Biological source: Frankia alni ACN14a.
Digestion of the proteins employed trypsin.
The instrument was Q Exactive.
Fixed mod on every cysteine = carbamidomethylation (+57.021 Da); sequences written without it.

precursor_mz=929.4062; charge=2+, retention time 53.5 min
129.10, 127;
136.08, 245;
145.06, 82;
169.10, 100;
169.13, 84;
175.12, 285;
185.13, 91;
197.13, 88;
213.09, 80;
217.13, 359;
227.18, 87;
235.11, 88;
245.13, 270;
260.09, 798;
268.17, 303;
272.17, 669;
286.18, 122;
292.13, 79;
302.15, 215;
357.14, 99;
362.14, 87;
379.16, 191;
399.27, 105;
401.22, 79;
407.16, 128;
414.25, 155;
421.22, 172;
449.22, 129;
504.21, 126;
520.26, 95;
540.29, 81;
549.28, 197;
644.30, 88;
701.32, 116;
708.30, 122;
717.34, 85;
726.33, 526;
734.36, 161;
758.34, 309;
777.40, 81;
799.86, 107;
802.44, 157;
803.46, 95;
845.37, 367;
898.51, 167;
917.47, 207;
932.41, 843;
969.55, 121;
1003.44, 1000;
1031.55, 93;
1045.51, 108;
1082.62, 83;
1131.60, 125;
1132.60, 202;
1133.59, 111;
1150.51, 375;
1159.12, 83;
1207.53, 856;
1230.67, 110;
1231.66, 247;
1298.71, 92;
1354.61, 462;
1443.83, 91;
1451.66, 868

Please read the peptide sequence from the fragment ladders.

Charge 2+ and m/z 929.4062 put the neutral mass of the precursor at 1856.798 Da.

y series | from C-terminus | start H2O + H+ (19.018):
y1 175.12: +156.10 = R
y2 272.17: +97.05 = P
y3 401.22: +129.05 = E
y ion 644.30: +243.08 = a gap, perhaps D + Q, or E + N
y ion 701.32: +57.02 = G
y ion 758.34: +57.02 = G
y ion 845.37: +87.03 = S
y ion 932.41: +87.04 = S
y ion 1003.44: +71.03 = A
y ion 1150.51: +147.07 = F
y ion 1207.53: +57.02 = G
y ion 1354.61: +147.08 = F
y ion 1451.66: +97.05 = P
Final y -> MH+: 406.15 = a gap, not read here

b series, read from the N-terminus, starting from a proton (1.007):
b2 145.06: +144.05 = a gap, perhaps G + S
b3 260.09: +115.03 = D
b4 407.16: +147.07 = F
b5 504.21: +97.05 = P
b7 708.30: +204.09 = a gap, perhaps F + G

Sequence with mass gaps: (144.05 Da)DFPFGFASSGG(243.08 Da)EPR.

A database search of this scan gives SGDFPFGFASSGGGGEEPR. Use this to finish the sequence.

SG accounts for the 144.05 gap (calc. 144.053).
GGE accounts for the 243.08 gap (calc. 243.086).
Peptide mass: 1856.797 Da (calculated).

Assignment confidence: 99%
Peak assignments:
| m/z | ion |
|---|---|
| 175.12 | y1 |
| 272.17 | y2 |
| 401.22 | y3 |
| 644.30 | y6 |
| 701.32 | y7 |
| 758.34 | y8 |
| 845.37 | y9 |
| 932.41 | y10 |
| 1003.44 | y11 |
| 1150.51 | y12 |
| 1207.53 | y13 |
| 1354.61 | y14 |
| 1451.66 | y15 |
| 726.33 | y15++ |
| 799.86 | y16++ |
| 145.06 | b2 |
| 260.09 | b3 |
| 407.16 | b4 |
| 504.21 | b5 |
| 708.30 | b7 |
| 379.16 | a4 |
| 217.13 | internal FP-CO |
| 245.13 | internal FP |
| 302.15 | internal PFG |
| 449.22 | internal FPFG |
| 520.26 | internal PFGFA |